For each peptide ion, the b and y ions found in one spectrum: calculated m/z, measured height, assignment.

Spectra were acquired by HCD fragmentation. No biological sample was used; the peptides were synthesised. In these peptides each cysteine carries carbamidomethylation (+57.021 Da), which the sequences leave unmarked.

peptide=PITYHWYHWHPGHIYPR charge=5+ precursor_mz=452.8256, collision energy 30
(159.090 719) = imm W
(175.119 346) = y1
(211.144 256) = b2
(272.172 999) = y2
(280.489 30) = y7(3+)
(306.661 51) = b5(2+)
(312.192 168) = b3
(326.175 40) = y8(3+)
(343.193 429) = y5(2+)
(371.703 174) = y6(2+)
(420.230 845) = y7(2+)
(433.888 179) = y10(3+)
(435.235 951) = y3
(475.255 41) = b4
(488.759 104) = y8(2+)
(548.319 636) = y4
(549.761 108) = b8(2+)
(550.269 163) = y12(3+)
(571.601 33) = b13(3+)
(581.799 104) = y9(2+)
(595.955 245) = y13(3+)
(612.314 125) = b5
(642.801 25) = b9(2+)
(650.310 145) = y14(3+)
(650.328 145) = y10(2+)
(683.992 111) = y15(3+)
(685.378 141) = y5
(711.331 70) = b10(2+)
(731.860 118) = y11(2+)
(742.399 221) = y6
(788.368 97) = b12(2+)
(798.393 40) = b6
(824.900 87) = y12(2+)
(839.452 645) = y7
(893.429 30) = y13(2+)
(961.457 84) = b7
(976.511 99) = y8
(1098.516 39) = b8

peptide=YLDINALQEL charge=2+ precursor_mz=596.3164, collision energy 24
(132.102 999) = y1
(261.145 403) = y2
(389.203 333) = y3
(392.182 221) = b3
(502.287 438) = y4
(690.346 499) = b6
(1060.531 387) = b9

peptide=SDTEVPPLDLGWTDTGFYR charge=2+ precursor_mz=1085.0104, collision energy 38
(175.119 249) = y1
(203.066 204) = b2
(304.114 304) = b3
(338.182 28) = y2
(433.157 282) = b4
(532.225 23) = b5
(542.272 132) = y4
(643.320 999) = y5
(758.347 106) = y6
(770.875 89) = y13(2+)
(819.402 687) = y14(2+)
(859.394 236) = y7
(1045.474 168) = y8
(1102.495 521) = y9
(1215.579 610) = y10
(1330.606 267) = y11
(1443.690 107) = y12
(1540.743 176) = y13
(1637.796 328) = y14

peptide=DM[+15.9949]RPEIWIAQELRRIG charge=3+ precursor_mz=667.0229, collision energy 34
(189.123 64) = y2
(263.070 25) = b2
(307.708 240) = y5(2+)
(345.224 47) = y3
(419.171 32) = b3
(471.778 54) = y8(2+)
(472.718 50) = b7(2+)
(528.320 47) = y9(2+)
(614.410 31) = y5
(621.359 105) = y10(2+)
(677.901 182) = y11(2+)
(742.423 47) = y12(2+)
(758.350 98) = b6
(790.949 999) = y13(2+)
(942.517 27) = y15(2+)
(942.548 27) = y8
(944.429 81) = b7

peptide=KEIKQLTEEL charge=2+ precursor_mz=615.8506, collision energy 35
(132.102 999) = y1
(258.145 306) = b2
(261.145 229) = y2
(314.195 23) = b5(2+)
(370.737 43) = b6(2+)
(371.229 889) = b3
(390.187 60) = y3
(421.261 127) = b7(2+)
(485.782 207) = b8(2+)
(491.235 64) = y4
(499.324 289) = b4
(550.303 219) = b9(2+)
(604.319 31) = y5
(627.382 296) = b5
(732.377 33) = y6
(740.466 324) = b6
(841.514 275) = b7
(860.472 222) = y7
(970.557 289) = b8
(973.556 163) = y8
(1099.599 130) = b9
(1102.599 111) = y9

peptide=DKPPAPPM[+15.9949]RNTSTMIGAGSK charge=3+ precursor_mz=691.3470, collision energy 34
(147.113 999) = y1
(234.145 584) = y2
(244.129 397) = b2
(291.166 539) = y3
(341.182 116) = b3
(362.203 263) = y4
(419.225 437) = y5
(532.309 168) = y6
(611.306 335) = b11(2+)
(733.858 136) = y14(2+)
(782.385 823) = y15(2+)
(817.903 268) = y16(2+)
(866.429 538) = y17(2+)
(914.956 254) = y18(2+)

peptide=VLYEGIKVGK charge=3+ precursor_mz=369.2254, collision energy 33
(147.113 375) = y1
(204.134 382) = y2
(213.160 141) = b2
(303.203 489) = y3
(431.298 541) = y4
(447.258 136) = y8(2+)
(544.382 106) = y5
(601.403 999) = y6
(730.446 813) = y7
(893.509 250) = y8

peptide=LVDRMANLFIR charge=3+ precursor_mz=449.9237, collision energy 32
(175.119 205) = y1
(213.160 61) = b2
(218.139 7) = y3(2+)
(242.648 15) = b4(2+)
(288.203 144) = y2
(400.708 13) = b7(2+)
(435.271 306) = y3
(484.288 41) = b4
(510.792 337) = y8(2+)
(548.355 112) = y4
(568.306 999) = y9(2+)
(587.326 16) = b10(2+)
(615.328 28) = b5
(617.840 866) = y10(2+)
(662.398 109) = y5
(686.365 67) = b6
(733.436 75) = y6
(800.408 205) = b7
(864.476 70) = y7
(913.492 13) = b8
(1060.561 12) = b9

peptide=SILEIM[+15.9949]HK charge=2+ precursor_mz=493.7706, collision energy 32
(147.113 61) = y1
(201.123 576) = b2
(272.649 7) = y4(2+)
(284.172 245) = y2
(314.207 65) = b3
(337.171 31) = y5(2+)
(393.713 325) = y6(2+)
(431.207 174) = y3
(443.250 33) = b4
(450.255 13) = y7(2+)
(544.291 349) = y4
(673.334 466) = y5
(786.418 999) = y6

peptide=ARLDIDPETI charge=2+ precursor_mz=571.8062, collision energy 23
(132.102 170) = y1
(228.146 10) = b2
(233.150 618) = y2
(342.687 6) = b6(2+)
(391.214 87) = b7(2+)
(455.735 145) = b8(2+)
(459.245 197) = y4
(506.259 454) = b9(2+)
(569.341 117) = b5
(574.272 44) = y5
(684.367 780) = b6
(781.420 54) = b7
(910.463 999) = b8
(1011.511 289) = b9

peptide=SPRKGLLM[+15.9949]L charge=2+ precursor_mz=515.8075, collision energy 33
(132.102 96) = y1
(185.092 29) = b2
(279.137 649) = y2
(320.200 49) = b6(2+)
(341.193 68) = b3
(376.742 330) = b7(2+)
(392.221 110) = y3
(450.260 377) = b8(2+)
(469.288 133) = b4
(472.292 85) = y8(2+)
(526.310 93) = b5
(639.394 517) = b6
(690.422 55) = y6
(752.478 999) = b7
(846.523 26) = y7
(899.513 79) = b8